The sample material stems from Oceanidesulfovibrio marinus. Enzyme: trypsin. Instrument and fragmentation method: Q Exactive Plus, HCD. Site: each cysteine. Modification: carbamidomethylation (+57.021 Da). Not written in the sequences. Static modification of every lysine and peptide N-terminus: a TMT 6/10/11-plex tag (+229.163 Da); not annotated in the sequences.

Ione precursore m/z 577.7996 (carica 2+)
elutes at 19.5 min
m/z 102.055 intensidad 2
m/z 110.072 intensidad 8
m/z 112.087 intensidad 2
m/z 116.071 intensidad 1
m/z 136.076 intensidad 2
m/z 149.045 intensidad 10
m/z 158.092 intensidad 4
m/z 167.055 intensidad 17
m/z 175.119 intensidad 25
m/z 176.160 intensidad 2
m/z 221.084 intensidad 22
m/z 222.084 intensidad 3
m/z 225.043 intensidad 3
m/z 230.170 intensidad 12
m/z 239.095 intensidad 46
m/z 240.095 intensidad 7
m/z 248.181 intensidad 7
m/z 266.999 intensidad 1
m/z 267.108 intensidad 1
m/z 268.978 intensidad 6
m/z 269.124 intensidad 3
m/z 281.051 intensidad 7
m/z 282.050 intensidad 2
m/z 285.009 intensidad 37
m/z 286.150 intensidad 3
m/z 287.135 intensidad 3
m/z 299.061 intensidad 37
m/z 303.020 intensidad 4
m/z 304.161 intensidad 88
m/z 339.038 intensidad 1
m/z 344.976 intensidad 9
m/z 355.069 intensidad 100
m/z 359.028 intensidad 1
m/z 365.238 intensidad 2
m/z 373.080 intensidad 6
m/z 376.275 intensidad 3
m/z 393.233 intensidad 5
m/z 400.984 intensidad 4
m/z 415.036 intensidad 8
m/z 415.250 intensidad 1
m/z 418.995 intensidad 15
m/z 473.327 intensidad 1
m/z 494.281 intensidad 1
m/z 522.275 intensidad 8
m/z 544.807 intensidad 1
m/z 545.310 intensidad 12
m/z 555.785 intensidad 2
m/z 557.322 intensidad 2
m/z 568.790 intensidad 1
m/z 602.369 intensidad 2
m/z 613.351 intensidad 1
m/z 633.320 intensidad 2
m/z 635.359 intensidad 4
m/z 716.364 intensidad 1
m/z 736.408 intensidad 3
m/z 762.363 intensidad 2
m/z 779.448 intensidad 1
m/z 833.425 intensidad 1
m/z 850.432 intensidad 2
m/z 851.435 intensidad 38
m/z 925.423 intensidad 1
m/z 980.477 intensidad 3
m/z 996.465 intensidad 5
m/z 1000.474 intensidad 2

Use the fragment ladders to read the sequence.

The 2+ precursor at m/z 577.7996 corresponds to a neutral mass of 1153.585 Da.

The y ladder begins at 19.018 (water plus a proton) and is read from the C-terminus:
y1 175.119: +156.101 = R
y2 304.161: +129.042 = E
y 633.320: +329.159 = a gap that this step does not resolve
y 762.363: +129.043 = E
Step from the last y ion to MH+: 392.23 = Y with the terminal +229.16

Start at 1.007 (a proton) and follow the b series from the N-terminus:
b1 393.233: +392.226 = Y with the terminal +229.16
b2 522.275: +129.042 = E
b3 635.359: +113.084 = L/I
b4 736.408: +101.049 = T
b5 851.435: +115.027 = D
b6 980.477: +129.042 = E
Step from the last b ion to MH+ less water: 156.10 = R

This spectrum was matched to YELTDER, which has a computed mass of 1153.582 Da. Telling L from I takes more than these masses.

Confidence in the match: 0.99
Fragment matches:
102.055	Imm-E
112.087	Imm-R-NH3
136.076	Imm-Y
158.092	y1-NH3
175.119	y1
230.170	tag ion
286.150	y2-H2O
287.135	y2-NH3
304.161	y2
365.238	a1
393.233	b1
494.281	a2
522.275	b2
568.790	precursor-H2O^2
633.320	y5
635.359	b3
736.408	b4
762.363	y6
833.425	b5-H2O
851.435	b5
980.477	b6